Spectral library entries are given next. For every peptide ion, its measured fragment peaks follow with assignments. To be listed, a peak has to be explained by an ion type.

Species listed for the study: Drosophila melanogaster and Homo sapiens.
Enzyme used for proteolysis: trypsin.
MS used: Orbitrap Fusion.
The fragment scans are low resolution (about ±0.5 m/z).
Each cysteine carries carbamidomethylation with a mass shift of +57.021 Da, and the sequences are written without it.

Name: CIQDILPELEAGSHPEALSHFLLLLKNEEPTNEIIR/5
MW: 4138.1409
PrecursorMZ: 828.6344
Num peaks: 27
201.13 117 y3^2
246.14 847 a2
274.12 265 b2
402.17 135 b3
421.91 109 y7^2
517.19 237 b4
518.12 66 b4 iso1
602.25 73 a5
630.19 159 b5
728.51 112 y12^2 or y6-NH3
743.33 67 b6
745.41 69 y6
842.34 375 y7
843.39 159 y7 iso1
859.65 192 y22^3
898.10 80 y15^2
953.50 147 y8-H2O or y25^3
971.63 378 y8
972.55 132 y8 iso1
977.07 253 y26^3
1019.91 141 y27^3
1057.78 240 y28^3
1100.60 142 y9
1133.22 999 y30^3
1170.88 103 y31^3
1214.52 97 y10
1288.85 63 y22^2
Reliability: 0.99

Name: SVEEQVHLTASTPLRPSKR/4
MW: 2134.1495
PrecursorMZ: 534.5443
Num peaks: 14
159.20 999 a2
175.23 116 y1
187.18 225 b2
487.35 33 y4
488.71 186 y13^3
521.67 99 y9^2 or y14^3
556.99 87 y10^2
558.53 98 y15-H2O^3
607.66 642 y11^2 or y16^3
650.39 839 y17^3
663.96 422 y12^2
732.50 538 y13^2
782.05 163 y14^2
846.07 69 y15^2
Reliability: 0.99

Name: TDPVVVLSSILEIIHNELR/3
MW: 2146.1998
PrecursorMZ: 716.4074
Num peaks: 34
175.07 76 y1
189.06 131 a2
217.10 158 b2
288.20 222 y2
296.17 418 b3-H2O
314.07 101 b3
385.06 81 a4
395.18 223 b4-H2O
396.22 55 b4-H2O iso1
413.21 157 b4
447.74 56 y7^2
494.09 48 b5-H2O
512.16 159 b5
531.18 154 y4
532.14 53 y4 iso1
568.58 65 y9^2
625.45 74 y10^2
644.48 396 y17^3
668.32 502 y5
669.27 222 y5 iso1
712.42 479 y12^2
769.02 521 y13^2
781.32 317 y6
782.26 120 y6 iso1
818.63 662 y14^2
868.16 999 y15^2
894.38 182 y7
895.35 122 y7 iso1
917.66 193 y16^2
966.13 189 y17^2
1023.40 291 y8
1024.39 153 y8 iso1
1136.50 268 y9
1137.45 171 y9 iso1
Reliability: 0.99

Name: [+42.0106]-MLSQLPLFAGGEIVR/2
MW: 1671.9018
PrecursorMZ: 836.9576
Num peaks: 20
120.01 34 immonium F
175.04 98 y1
274.11 32 y2
287.08 226 b2
356.11 112 b3-H2O
374.08 108 b3
484.12 103 b4-H2O
502.10 104 b4
516.22 97 y4
615.19 131 b5
616.17 50 b5 iso1
630.31 157 y6
701.23 98 y7
702.15 37 y7 iso1
848.35 73 y8
944.39 146 y9-NH3 or a8
961.46 39 y9
1058.47 999 y10
1059.49 403 y10 iso1
1171.56 94 y11
Reliability: 0.99

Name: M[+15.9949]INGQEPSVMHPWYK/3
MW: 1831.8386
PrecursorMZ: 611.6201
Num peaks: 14
129.10 722 y1-H2O
136.08 409 immonium Y
147.14 265 y1
233.16 999 a2
261.14 244 b2
572.89 443 y9^2
575.35 346 y4-H2O
593.26 725 y4
594.31 246 y4 iso1
669.68 442 b12^2
689.44 370 b6
855.39 710 b8-H2O
861.30 241 y6
1144.42 396 y9
Reliability: 0.95